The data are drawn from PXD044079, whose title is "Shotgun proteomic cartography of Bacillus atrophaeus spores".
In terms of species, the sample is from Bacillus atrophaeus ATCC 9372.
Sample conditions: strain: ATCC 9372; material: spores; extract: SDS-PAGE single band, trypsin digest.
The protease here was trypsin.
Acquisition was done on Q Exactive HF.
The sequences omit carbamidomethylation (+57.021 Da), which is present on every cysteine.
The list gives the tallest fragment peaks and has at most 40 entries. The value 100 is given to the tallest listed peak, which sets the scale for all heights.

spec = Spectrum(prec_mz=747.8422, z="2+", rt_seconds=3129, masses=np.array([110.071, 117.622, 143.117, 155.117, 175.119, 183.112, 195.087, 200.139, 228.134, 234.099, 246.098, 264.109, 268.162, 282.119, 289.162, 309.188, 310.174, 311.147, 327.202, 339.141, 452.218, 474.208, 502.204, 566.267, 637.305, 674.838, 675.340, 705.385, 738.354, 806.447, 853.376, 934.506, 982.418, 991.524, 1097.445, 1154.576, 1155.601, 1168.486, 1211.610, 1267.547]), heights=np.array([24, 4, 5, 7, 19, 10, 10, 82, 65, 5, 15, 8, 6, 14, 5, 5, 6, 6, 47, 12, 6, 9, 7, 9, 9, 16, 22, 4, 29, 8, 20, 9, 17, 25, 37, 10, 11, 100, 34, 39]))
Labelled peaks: y1 +R (175.119), y2 +N (289.162), y3 +Y (452.218), y4 +N (566.267), y5 +A (637.305), y6 +T (738.354), y7 +D (853.376), y8 +E (982.418), y9 +D (1097.445), y10 +A (1168.486), y11 +V (1267.547), b2 +NL (228.134), b3 +V (327.202), b3-H2O (309.188), b3-NH3 (310.174), a2 (200.139)
ID: NLVADEDTANYNR, probability 99%
Molecular formula: C61H95N19O25
Monoisotopic mass: 1493.6746 Da
Error: -3.2 ppm
Intensity explained: 64%
Bonds covered: 11 of 12
Protein: Long-chain-fatty-acid--CoA ligase (BATR1942_12040, A0ABM5M014)
Location: 548-560
Organism: Bacillus atrophaeus
Residues the ladder does not order: N1-L2
Probable second peptide in the scan: GSHGYGQTFVNAVR, charge 2, m/z 746.87; its peaks: b3 (282.119), b4 (339.141), b5 (502.204), y7 (806.447), y8 (934.506), y9 (991.524), y11 (1211.610)